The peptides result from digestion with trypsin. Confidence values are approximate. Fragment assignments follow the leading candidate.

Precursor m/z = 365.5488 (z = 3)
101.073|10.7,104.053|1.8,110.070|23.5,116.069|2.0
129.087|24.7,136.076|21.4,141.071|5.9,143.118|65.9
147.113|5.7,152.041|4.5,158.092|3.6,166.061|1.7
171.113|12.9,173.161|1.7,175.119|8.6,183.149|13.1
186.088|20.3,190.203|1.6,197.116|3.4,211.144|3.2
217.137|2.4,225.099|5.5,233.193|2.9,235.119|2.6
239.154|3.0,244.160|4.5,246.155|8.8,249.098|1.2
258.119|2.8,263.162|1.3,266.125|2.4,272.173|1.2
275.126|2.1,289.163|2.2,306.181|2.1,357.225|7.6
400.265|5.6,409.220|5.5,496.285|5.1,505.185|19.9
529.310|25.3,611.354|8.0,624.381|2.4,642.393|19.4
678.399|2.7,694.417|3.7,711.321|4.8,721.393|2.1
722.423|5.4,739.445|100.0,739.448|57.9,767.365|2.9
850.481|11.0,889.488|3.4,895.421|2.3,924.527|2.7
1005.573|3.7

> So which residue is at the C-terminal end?
Lysine, symbol K.

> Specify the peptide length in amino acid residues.
The peptide has 10 residues.

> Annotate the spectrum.
147.113  y1+
400.265  y3+
529.310  y4+
642.393  y5+
739.445  y6+
924.527  y8+
171.113  b2+
624.381  y5-H2O+
722.423  y6-NH3+
850.481  y7-NH3+
143.118  a2+
158.092  int. GQ-CO
183.149  int. PI-CO
186.088  int. GQ
211.144  int. PI
496.285  int. PIER

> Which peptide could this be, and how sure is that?
- AVGQPIERPK [99%]

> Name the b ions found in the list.
b2.